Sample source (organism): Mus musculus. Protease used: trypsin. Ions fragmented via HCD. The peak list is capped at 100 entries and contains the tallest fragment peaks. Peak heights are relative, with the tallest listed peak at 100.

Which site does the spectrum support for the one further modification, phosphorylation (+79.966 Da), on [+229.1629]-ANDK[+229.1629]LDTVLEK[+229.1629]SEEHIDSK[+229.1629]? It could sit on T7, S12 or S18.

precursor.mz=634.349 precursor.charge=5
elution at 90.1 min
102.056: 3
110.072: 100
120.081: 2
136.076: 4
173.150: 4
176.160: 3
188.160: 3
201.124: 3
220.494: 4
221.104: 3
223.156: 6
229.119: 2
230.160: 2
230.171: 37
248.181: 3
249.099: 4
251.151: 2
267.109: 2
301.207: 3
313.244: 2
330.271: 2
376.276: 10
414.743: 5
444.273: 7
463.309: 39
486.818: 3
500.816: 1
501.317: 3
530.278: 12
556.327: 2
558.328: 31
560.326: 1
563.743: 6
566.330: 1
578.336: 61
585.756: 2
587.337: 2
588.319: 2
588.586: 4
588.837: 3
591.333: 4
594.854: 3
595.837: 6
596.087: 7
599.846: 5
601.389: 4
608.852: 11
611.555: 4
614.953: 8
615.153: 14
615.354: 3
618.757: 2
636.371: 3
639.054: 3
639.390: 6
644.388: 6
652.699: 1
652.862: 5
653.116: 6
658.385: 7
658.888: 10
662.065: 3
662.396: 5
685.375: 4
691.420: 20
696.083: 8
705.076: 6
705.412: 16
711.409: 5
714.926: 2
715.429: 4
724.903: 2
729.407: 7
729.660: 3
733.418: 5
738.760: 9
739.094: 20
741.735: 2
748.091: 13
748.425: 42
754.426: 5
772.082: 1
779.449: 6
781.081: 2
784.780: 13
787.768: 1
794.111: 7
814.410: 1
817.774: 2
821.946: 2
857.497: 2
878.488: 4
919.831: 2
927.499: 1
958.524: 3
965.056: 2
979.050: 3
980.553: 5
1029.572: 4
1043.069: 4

The ions b7 2+ at 608.852, b8 2+ at 658.385 and b10 2+ at 779.449 fit S12 and not T7. S12 fits y2 at 463.309, y3 at 578.336 and y4 at 691.420; the alternative, S18, fails to. Site: S12. Peptide: [+229.1629]-ANDK[+229.1629]LDTVLEK[+229.1629]S[+79.9663]EEHIDSK[+229.1629].

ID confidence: 98%
Fragment ions: [(102.06, "E immonium"), (110.07, "H immonium"), (201.12, "TV internal"), (223.16, "HI-CO internal"), (229.12, "LD internal"), (230.17, "tag ion"), (249.10, "EH-H2O internal"), (251.15, "HI internal"), (267.11, "EH internal"), (301.21, "b1"), (376.28, "y1"), (414.74, "y5 2+"), (444.27, "b4 2+"), (463.31, "y2"), (500.82, "b5 2+"), (530.28, "b3"), (558.33, "b6 2+"), (560.33, "y3-H2O"), (578.34, "y3"), (587.34, "NDK[+229.1629] internal"), (599.85, "b7-H2O 2+"), (608.85, "b7 2+"), (639.05, "b11 3+"), (639.39, "b11 3+ 13C"), (658.39, "b8 2+"), (658.89, "b8 2+ 13C"), (691.42, "y4"), (714.93, "b9 2+"), (779.45, "b10 2+")]